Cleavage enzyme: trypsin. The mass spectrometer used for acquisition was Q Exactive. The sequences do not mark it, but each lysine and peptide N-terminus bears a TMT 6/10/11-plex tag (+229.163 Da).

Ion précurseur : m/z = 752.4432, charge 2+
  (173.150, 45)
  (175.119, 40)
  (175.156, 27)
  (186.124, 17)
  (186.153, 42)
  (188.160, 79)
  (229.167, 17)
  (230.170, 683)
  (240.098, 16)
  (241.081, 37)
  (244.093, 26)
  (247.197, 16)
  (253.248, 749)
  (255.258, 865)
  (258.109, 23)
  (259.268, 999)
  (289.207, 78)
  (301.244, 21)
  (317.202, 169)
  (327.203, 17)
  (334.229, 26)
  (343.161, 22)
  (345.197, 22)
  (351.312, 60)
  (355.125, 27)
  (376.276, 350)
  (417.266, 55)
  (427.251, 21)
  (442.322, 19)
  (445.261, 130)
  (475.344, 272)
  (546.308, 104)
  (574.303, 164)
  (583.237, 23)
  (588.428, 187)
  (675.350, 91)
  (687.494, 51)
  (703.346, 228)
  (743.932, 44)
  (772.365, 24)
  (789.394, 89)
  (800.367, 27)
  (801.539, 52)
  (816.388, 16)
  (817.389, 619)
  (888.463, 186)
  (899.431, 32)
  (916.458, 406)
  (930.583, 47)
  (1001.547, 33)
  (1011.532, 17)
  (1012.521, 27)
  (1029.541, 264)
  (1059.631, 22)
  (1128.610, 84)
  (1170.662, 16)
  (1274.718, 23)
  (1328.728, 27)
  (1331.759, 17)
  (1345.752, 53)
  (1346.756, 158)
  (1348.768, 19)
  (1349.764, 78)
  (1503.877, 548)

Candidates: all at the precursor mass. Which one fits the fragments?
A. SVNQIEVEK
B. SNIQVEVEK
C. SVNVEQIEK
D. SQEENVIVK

Which one? D, SQEENVIVK. Matched b and y ions by option: 3 for A, 3 for B, 3 for C and 15 for D.

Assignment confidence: 0.99
Ion assignments:
intact tag 230.170
a1 289.207
b1 317.202
NVI internal 327.203
ENV internal 343.161
y1 376.276
a2 417.266
b2-H2O 427.251
b2 445.261
y2 475.344
a3 546.308
b3 574.303
y3 588.428
a4 675.350
y4 687.494
b4 703.346
parent-NH3²⁺ 743.932
a5 789.394
b5-NH3 800.367
y5 801.539
b5 817.389
a6 888.463
b6-NH3 899.431
b6 916.458
y6 930.583
a7 1001.547
b7-H2O 1011.532
b7-NH3 1012.521
b7 1029.541
y7 1059.631
b8 1128.610
y8-NH3 1170.662
parent 1503.877